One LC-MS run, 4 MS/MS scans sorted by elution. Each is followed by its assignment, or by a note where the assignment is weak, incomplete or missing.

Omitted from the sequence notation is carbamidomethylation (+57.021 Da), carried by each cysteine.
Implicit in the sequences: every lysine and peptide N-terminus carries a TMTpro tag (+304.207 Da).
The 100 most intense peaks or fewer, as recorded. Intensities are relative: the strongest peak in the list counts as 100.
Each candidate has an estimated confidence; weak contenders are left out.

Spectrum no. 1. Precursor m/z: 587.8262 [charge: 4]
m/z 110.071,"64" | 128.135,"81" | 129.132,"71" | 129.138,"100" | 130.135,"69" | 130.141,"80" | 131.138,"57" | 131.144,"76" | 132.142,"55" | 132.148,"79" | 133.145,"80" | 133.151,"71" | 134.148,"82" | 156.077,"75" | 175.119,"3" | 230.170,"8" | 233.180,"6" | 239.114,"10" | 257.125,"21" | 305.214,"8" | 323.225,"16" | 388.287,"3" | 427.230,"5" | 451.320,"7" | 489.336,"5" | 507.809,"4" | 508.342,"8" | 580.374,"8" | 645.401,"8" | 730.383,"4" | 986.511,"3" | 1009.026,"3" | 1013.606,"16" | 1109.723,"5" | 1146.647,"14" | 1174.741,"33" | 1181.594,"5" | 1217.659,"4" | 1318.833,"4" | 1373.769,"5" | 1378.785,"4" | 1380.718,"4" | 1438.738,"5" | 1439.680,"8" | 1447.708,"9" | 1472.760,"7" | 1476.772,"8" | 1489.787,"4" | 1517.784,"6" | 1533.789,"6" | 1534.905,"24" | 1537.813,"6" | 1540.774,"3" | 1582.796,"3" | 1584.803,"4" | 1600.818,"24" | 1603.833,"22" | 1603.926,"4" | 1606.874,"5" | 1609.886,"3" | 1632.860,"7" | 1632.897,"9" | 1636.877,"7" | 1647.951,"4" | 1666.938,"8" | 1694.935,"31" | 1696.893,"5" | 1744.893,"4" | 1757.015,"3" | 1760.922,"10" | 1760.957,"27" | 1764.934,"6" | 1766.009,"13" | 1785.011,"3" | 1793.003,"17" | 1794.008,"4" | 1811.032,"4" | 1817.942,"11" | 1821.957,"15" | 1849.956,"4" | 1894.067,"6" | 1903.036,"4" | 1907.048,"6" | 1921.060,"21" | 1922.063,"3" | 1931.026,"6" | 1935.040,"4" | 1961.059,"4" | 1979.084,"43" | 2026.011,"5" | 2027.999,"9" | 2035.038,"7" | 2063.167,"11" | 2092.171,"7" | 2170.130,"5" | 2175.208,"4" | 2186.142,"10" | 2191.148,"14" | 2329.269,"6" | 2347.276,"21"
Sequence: ALLNN(+0.98)SHYYHLAHGK picked at isotope +1 0.25; or ALLN(+0.98)NSHYYHLAHGK picked at isotope +1 0.20; or ALLNNSHYYHLAHGK picked at isotope +2 0.10
The extra dalton could be deamidation or an isotope peak.
Explained peaks under the best match:
imm(H): 110.071
reporter ion: 128.135
reporter ion: 129.132
reporter ion: 129.138
reporter ion: 130.135
reporter ion: 130.141
reporter ion: 131.138
reporter ion: 131.144
reporter ion: 132.142
reporter ion: 132.148
reporter ion: 133.145
reporter ion: 133.151
reporter ion: 134.148
whole tag: 305.214
y1+: 451.320
b2+: 489.336
y2+: 508.342
y3+: 645.401
prec+: 2347.276

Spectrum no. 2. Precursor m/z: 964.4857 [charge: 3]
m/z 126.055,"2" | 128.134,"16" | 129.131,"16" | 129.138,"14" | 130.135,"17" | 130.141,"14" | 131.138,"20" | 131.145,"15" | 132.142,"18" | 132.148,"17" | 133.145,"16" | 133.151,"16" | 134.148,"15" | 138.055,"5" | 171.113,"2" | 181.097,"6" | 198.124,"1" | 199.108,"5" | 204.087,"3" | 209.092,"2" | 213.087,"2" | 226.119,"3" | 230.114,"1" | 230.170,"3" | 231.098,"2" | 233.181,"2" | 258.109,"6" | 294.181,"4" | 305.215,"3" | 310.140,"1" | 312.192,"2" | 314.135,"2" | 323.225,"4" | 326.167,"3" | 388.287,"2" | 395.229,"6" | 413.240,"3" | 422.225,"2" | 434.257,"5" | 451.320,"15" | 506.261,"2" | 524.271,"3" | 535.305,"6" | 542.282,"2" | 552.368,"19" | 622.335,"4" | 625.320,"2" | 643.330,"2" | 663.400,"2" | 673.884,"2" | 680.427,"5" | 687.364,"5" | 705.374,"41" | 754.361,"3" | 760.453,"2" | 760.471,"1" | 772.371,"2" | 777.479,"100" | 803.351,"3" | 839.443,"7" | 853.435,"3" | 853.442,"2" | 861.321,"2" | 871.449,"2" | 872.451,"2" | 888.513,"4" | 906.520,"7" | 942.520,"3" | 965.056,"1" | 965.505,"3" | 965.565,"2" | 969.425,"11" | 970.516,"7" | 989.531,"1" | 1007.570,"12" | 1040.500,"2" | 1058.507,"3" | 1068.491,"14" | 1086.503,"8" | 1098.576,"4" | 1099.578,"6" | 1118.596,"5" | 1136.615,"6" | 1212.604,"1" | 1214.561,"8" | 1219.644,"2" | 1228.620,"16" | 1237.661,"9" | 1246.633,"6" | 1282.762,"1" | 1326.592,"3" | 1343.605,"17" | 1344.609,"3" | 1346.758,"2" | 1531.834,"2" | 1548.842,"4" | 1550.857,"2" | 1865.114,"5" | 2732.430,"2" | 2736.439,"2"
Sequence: ETST(+79.97)PSVQEPTLTETEPQTK 0.95
Modifications: phosphorylation on T4
Calculated mass: 2890.4346 Da
Bond coverage: 15 of 19
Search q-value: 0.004
Species: Rattus norvegicus
Explained peaks:
reporter ion: 128.134
reporter ion: 129.131
reporter ion: 129.138
reporter ion: 130.135
reporter ion: 130.141
reporter ion: 131.138
reporter ion: 131.145
reporter ion: 132.142
reporter ion: 132.148
reporter ion: 133.145
reporter ion: 133.151
reporter ion: 134.148
internal PT-CO: 171.113
internal PT-H2O: 181.097
internal PQ-CO: 198.124
internal PT: 199.108
internal TE-H2O: 213.087
internal PQ: 226.119
internal QT: 230.114
internal TE: 231.098
internal QE: 258.109
internal PTL-H2O: 294.181
whole tag: 305.215
internal PTL: 312.192
internal PTLT: 413.240
b1+: 434.257
y1+: 451.320
b2+: 535.305
internal PTLTE: 542.282
y2+: 552.368
b3+: 622.335
internal PTLTET: 643.330
y3-NH3+: 663.400
y3+: 680.427
b4-H3PO4+: 705.374
y4-NH3+: 760.453
y4+: 777.479
b4+: 803.351
y12++: 839.443
y5-H2O+: 888.513
y5+: 906.520
b6-H2O+: 969.425
y6+: 1007.570
a7+: 1058.507
b7-H2O+: 1068.491
b7+: 1086.503
y7-H2O+: 1118.596
y7+: 1136.615
b8+: 1214.561
y8-H2O+: 1219.644
y8+: 1237.661
b9+: 1343.605
b9+ M+1: 1344.609
y11+: 1548.842

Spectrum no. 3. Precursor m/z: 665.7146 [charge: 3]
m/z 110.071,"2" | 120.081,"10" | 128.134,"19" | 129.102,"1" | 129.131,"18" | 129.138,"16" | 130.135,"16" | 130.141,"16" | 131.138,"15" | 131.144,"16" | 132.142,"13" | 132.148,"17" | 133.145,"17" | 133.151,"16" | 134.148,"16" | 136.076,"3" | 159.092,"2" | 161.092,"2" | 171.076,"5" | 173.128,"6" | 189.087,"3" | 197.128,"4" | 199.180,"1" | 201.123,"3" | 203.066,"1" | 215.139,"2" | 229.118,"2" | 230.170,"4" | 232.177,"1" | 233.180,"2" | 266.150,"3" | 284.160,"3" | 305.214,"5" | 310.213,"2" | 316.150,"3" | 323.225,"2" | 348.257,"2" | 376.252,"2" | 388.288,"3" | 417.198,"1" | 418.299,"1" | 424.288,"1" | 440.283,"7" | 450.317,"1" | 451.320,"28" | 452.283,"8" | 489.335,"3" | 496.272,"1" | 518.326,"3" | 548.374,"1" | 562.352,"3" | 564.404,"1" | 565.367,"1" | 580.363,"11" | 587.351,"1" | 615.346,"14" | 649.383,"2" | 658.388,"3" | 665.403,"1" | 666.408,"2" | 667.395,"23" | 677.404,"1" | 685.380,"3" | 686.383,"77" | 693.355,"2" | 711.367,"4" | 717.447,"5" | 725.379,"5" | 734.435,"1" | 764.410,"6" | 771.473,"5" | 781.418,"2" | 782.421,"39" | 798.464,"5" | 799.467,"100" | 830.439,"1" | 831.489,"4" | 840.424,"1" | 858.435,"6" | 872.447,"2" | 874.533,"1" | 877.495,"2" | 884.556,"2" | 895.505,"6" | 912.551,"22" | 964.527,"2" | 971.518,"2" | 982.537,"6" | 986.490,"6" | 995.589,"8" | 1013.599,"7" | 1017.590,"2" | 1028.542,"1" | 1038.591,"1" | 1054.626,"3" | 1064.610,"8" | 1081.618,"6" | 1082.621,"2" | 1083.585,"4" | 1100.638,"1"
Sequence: FYALLTSIDSEK 0.99
Modifications: only the fixed ones
Calculated mass: 1994.1221 Da
Bond coverage: 11 of 11
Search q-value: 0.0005
Species: Rattus norvegicus
Explained peaks:
imm(F): 120.081
reporter ion: 128.134
reporter ion: 129.131
reporter ion: 129.138
reporter ion: 130.135
reporter ion: 130.141
reporter ion: 131.138
reporter ion: 131.144
reporter ion: 132.142
reporter ion: 132.148
reporter ion: 133.145
reporter ion: 133.151
reporter ion: 134.148
imm(Y): 136.076
internal TS-CO: 161.092
internal TS-H2O: 171.076
internal SI-CO: 173.128
internal TS: 189.087
internal LT-H2O: 197.128
internal SI: 201.123
internal DS: 203.066
internal LT: 215.139
internal ID: 229.118
whole tag: 305.214
internal SID: 316.150
internal TSID: 417.198
a1+: 424.288
y1+: 451.320
b1+: 452.283
y2-H2O+: 562.352
y2+: 580.363
a2+: 587.351
b2+: 615.346
y3-H2O+: 649.383
a3+: 658.388
y3+: 667.395
b3+: 686.383
y4-H2O+: 764.410
a4+: 771.473
y4+: 782.421
b4+: 799.467
y5-H2O+: 877.495
a5+: 884.556
y5+: 895.505
b5+: 912.551
y6-H2O+: 964.527
y6+: 982.537
b6-H2O+: 995.589
b6+: 1013.599
y7+: 1083.585
b7+: 1100.638

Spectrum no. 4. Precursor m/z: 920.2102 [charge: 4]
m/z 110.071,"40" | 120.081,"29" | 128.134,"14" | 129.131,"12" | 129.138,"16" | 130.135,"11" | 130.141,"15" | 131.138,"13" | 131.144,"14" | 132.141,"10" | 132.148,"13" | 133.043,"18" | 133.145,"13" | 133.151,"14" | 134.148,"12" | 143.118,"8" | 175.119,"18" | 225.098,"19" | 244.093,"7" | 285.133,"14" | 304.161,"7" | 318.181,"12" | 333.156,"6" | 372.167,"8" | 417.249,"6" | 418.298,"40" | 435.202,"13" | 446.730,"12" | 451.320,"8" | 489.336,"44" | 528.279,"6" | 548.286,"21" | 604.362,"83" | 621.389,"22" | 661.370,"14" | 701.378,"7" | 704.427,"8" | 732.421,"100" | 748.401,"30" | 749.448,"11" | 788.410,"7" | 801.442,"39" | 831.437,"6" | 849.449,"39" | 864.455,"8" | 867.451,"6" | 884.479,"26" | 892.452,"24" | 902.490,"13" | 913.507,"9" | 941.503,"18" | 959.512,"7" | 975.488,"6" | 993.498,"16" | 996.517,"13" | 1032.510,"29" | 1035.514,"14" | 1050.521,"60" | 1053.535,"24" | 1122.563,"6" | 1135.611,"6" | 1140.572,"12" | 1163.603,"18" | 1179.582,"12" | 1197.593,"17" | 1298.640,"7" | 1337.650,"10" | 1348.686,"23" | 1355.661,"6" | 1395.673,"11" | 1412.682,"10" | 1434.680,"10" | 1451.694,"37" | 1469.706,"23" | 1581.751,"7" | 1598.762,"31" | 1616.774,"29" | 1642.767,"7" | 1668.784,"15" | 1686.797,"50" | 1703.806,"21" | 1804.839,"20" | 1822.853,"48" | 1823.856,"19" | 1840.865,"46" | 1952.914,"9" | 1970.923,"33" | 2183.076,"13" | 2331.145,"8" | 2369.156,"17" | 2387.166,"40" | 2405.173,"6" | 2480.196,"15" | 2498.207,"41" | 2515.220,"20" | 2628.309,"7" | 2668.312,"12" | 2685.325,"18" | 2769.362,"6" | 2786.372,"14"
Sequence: no reliable match

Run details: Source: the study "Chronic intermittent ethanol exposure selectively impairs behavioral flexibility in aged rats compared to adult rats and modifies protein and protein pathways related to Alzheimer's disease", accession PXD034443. The biological source of the sample is Rattus norvegicus. Sample details: material: hippocampus; time: aged (70 weeks old at start); tmt mix: ethanol gavage and water gavage rats; fraction: 5. enzyme=trypsin. The mass spectrometer was Q Exactive HF.